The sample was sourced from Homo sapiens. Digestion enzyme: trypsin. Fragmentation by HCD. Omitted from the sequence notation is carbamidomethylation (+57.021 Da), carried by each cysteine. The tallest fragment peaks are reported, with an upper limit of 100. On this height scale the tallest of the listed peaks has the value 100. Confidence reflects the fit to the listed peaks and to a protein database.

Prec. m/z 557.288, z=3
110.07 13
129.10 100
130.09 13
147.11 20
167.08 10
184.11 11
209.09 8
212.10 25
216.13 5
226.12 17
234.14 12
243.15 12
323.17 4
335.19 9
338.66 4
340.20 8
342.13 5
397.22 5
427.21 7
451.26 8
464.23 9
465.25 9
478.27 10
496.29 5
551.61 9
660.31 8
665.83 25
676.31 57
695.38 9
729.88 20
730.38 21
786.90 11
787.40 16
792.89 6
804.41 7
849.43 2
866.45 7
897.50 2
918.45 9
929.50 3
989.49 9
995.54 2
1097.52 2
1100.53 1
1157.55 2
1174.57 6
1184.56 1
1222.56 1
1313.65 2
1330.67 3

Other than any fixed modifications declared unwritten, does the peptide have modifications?
No, none to report.

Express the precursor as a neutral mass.
Multiplying (m/z − 1.00728) by 3 gives a neutral mass of 1668.842 Da.

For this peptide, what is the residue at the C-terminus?
Lysine, written K.

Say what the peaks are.
ion	m/z
y1-H2O	129.10
y6	676.31
y13++	665.83
b2	212.10
y14++ M+1	730.38
y1	147.11
y14++	729.88
y15++ M+1	787.40
y1-NH3	130.09
NK internal	243.15
y2	234.14
y15++	786.90
a2	184.11
b5-H2O	478.27
y8	918.45
y4	464.23
precursor-NH3+++	551.61
y9	989.49
y3	335.19
b3	340.20
y7	804.41
b9	866.45
y11	1174.57
y2-H2O	216.13
b4	397.22
PDE internal	342.13
b5	496.29
b3-NH3	323.17
y6++	338.66
y13	1330.67
b9-NH3	849.43

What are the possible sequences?
- PNKGVGQANKPDETSK, probability 99%

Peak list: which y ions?
y1, y2, y3, y4, y6, y7, y8, y9, y11, y13, y14 and y15.

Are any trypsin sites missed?
No cut occurred after K3, so the count is 1.

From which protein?
Zinc finger protein 638 (ZNF638, Q14966), residues 1363 to 1378.

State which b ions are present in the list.
b2, b3, b4, b5 and b9.